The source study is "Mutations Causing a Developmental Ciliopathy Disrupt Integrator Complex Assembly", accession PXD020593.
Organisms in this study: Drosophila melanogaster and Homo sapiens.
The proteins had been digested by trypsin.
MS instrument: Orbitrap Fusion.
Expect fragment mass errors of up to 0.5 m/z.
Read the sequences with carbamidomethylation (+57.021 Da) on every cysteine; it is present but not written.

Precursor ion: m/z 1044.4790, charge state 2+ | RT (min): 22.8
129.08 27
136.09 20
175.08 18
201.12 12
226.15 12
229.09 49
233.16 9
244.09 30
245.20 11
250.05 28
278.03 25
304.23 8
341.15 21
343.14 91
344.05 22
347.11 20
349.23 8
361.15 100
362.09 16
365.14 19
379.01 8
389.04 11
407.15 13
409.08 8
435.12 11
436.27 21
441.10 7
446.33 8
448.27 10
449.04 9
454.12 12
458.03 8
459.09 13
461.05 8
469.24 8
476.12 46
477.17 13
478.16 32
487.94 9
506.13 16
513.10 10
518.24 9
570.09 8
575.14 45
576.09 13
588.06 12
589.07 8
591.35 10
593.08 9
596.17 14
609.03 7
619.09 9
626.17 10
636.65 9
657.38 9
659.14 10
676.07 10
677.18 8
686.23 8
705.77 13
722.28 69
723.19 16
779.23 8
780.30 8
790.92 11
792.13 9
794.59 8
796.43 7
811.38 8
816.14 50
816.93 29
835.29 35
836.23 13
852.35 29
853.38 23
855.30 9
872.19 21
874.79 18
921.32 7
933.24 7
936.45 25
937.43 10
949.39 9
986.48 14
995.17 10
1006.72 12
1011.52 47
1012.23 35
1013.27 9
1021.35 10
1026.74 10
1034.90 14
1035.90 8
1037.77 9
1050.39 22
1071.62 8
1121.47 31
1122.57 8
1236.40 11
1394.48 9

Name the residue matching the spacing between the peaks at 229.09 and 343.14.
It works out to 114.05, which fits asparagine (N) (residue mass 114.04).

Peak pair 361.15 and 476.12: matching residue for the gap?
Spacing 114.97 -> aspartate (D), residue mass 115.03.

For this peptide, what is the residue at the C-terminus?
Residue: arginine (R).

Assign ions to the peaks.
136.09 Y immonium, 175.08 y1, 201.12 a2, 229.09 b2, 304.23 y2, 343.14 b3, 361.15 y3, 362.09 y3 13C, 459.09 y4-NH3, 476.12 y4, 477.17 y4 13C, 478.16 a4, 506.13 b4, 575.14 y5, 593.08 b5, 722.28 y6, 723.19 y6 13C, 835.29 y7 or b8-NH3, 852.35 b8, 921.32 y17-H2O^2, 936.45 y8, 937.43 y8 13C, 949.39 b9-H2O, 1021.35 b10-NH3, 1050.39 y9, 1121.47 y10, 1122.57 y10 13C, 1236.40 b12-NH3 or y11, 1394.48 y13

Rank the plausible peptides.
{"VENYSTGTDANTLFVDGER": 0.99}

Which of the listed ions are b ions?
b2, b3, b4, b5 and b8.

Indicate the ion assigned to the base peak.
Identity of m/z 361.15: y3 - the last 3 residues (GER), charge 1+.